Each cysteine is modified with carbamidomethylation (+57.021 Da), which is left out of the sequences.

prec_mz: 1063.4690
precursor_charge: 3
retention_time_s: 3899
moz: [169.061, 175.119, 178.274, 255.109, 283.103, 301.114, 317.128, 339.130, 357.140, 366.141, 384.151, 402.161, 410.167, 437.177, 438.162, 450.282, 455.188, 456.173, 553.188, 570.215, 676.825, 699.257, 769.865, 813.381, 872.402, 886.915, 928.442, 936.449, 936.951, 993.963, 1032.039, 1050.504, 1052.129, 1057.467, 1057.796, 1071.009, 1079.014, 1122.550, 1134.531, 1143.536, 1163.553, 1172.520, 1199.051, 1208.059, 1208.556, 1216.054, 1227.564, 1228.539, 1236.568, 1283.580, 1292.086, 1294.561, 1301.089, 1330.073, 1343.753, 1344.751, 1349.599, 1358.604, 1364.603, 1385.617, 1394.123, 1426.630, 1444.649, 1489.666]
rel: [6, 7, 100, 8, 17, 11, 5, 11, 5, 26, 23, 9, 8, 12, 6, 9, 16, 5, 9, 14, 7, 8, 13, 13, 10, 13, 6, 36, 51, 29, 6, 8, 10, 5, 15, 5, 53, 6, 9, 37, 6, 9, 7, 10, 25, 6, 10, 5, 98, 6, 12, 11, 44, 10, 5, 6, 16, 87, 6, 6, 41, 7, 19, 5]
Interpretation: EGNTAN(deam)EGEEGLDVFSWTEEEEREFRK, high
PTMs: deamidation on N6
Chemical formula: C135H198N36O54
Monoisotopic mass: 3187.3854 Da
Precursor error: -0.1 ppm
Share of listed intensity explained: 71%
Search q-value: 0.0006
Protein: DNA replication licensing factor MCM2 (MCM2, P29469)
Position in protein: 460-486
Neutral mass: 3187.385 Da
Stretches of unproven order: E1-N3, T18-E19, E20-E24, F25-K27
Assignments:
m/z 169.061: b2-H2O
m/z 283.103: b3-H2O
m/z 301.114: b3
m/z 384.151: b4-H2O
m/z 402.161: b4
m/z 450.282: y3
m/z 455.188: b5-H2O
m/z 456.173: b5-NH3
m/z 570.215: b6-H2O
m/z 676.825: y10++
m/z 699.257: b7-H2O
m/z 769.865: y11++
m/z 813.381: y12++
m/z 886.915: y13++
m/z 936.449: y14++
m/z 936.951: y14++ isotope
m/z 993.963: y15++
m/z 1050.504: y16++
m/z 1057.467: precursor-H2O+++
m/z 1057.796: precursor-NH3+++
m/z 1079.014: y17++
m/z 1122.550: y8
m/z 1134.531: y18-H2O++
m/z 1143.536: y18++
m/z 1199.051: y19-H2O++
m/z 1208.059: y19++
m/z 1208.556: y19++ isotope
m/z 1227.564: y20-H2O++
m/z 1236.568: y20++
m/z 1292.086: y21-H2O++
m/z 1301.089: y21++
m/z 1349.599: y22-H2O++
m/z 1358.604: y22++
m/z 1385.617: y23-NH3++
m/z 1394.123: y23++
m/z 1444.649: y24++

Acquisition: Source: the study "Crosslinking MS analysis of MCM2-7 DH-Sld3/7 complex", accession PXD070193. Source organism: Saccharomyces cerevisiae. Experimental condition: run type: fraction series; material: purified MCM2-7 double hexamer-Sld3/Sld7 protein complex; treatment: BS3 crosslinking; dose: 5 mM BS3; extract: tryptic peptides, size exclusion enriched crosslinked peptides; fraction: SEC fraction 8. Proteins were subjected to digestion with trypsin. Note that the instrument was Orbitrap Fusion Lumos.